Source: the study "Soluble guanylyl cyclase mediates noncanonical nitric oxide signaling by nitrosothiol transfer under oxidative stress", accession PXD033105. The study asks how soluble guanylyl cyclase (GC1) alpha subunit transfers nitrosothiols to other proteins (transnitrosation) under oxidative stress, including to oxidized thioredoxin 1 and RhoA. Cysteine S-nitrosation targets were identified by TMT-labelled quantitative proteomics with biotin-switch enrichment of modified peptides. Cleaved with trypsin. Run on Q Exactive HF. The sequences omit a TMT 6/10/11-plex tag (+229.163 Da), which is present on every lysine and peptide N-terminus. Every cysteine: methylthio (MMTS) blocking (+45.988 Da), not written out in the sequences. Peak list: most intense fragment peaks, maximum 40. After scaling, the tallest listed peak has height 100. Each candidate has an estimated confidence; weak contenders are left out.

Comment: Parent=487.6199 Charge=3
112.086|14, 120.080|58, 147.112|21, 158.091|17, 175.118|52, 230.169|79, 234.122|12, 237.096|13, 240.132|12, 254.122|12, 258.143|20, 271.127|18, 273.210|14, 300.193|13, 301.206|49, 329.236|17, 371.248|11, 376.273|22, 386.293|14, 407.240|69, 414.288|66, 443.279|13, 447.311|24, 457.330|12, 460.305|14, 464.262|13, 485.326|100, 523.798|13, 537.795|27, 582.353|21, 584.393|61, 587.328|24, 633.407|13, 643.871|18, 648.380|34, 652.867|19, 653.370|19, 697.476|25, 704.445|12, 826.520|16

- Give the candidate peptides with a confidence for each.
  VNRVDNFVLR
Probability: 0.99
Also possible: nothing close

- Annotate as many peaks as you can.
  112.09 -> Imm-R-NH3, 120.08 -> Imm-F, 158.09 -> y1-NH3+, 175.12 -> y1+, 230.17 -> intact tag, 300.19 -> b3++, 329.24 -> b1+, 407.24 -> b5++, 443.28 -> b2+, 464.26 -> b6++, 537.80 -> b7++, 582.35 -> b3-NH3+, 587.33 -> b8++, 643.87 -> b9++, 648.38 -> y5+

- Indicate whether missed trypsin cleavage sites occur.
  1 altogether: after R3.

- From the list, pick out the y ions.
  y1 and y5.

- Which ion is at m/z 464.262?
  mz=464.262; ion=b6++; description=the first 6 residues (VNRVDN), charge 2+

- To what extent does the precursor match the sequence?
  Since the calculated m/z is 487.6227, the error works out to -5.7 ppm.